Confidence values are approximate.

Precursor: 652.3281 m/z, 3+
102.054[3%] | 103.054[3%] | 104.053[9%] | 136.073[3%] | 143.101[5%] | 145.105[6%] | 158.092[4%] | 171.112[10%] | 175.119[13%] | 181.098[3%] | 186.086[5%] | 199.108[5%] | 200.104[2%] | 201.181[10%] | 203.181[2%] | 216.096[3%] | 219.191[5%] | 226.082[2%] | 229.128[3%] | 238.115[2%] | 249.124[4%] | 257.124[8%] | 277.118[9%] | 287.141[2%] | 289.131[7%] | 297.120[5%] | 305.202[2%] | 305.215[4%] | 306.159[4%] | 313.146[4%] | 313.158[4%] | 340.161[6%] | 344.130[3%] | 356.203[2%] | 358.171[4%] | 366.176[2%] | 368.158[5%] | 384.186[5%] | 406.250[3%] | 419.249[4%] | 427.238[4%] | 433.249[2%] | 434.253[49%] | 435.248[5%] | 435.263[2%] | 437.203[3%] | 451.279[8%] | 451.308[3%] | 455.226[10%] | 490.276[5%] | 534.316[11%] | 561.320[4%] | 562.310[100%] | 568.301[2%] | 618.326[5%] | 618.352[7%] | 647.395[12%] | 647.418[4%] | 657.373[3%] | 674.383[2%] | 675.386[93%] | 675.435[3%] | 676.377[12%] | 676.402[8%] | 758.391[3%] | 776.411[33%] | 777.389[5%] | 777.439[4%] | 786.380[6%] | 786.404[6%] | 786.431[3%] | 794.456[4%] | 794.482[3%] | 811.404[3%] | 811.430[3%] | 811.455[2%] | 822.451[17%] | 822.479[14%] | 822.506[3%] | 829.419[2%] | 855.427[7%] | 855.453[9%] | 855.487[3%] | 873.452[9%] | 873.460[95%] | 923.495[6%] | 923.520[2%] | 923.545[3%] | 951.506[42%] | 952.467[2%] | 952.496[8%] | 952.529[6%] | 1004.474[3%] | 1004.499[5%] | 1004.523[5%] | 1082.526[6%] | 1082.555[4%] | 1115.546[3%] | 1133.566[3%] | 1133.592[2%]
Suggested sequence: (itraq8)-EQIFEMPTGGAAIMR - 99%
Theoretical neutral mass: 1953.9959 Da
Precursor error: -17.1 ppm
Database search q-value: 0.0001
Precursor neutral mass: 1953.962 Da
Marked peaks:
* 175.119 = y1
* 306.159 = y2
* 419.249 = y3
* 490.276 = y4
* 561.320 = y5
* 776.411 = y8
* 873.460 = y9
* 1004.499 = y10
* 1133.566 = y11
* 434.253 = b1
* 562.310 = b2
* 675.386 = b3
* 822.479 = b4
* 951.506 = b5
* 1082.555 = b6
* 158.092 = y1-NH3
* 289.131 = y2-NH3
* 758.391 = y8-H2O
* 855.453 = y9-H2O
* 1115.546 = y11-H2O
* 534.316 = a2
* 647.395 = a3
* 171.112 = internal PT-CO
* 181.098 = internal PT-H2O
* 186.086 = internal GGA
* 199.108 = internal PT
* 200.104 = internal GAA
* 216.096 = internal TGG
* 249.124 = internal FE-CO
* 257.124 = internal GGAA
* 277.118 = internal FE
* 384.186 = internal PTGGA
* 455.226 = internal PTGGAA
* 102.054 = imm. E
* 104.053 = imm. M
* 305.215 = tag ion

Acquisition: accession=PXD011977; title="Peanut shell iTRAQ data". Sampled organism(s): Arachis hypogaea. Sample details: run type: fraction series; material: shell; extract: high-pH reversed-phase peptide fraction; itraq channels: mixed treatment conditions. Digestion enzyme: trypsin. Analysis was carried out on TripleTOF 5600.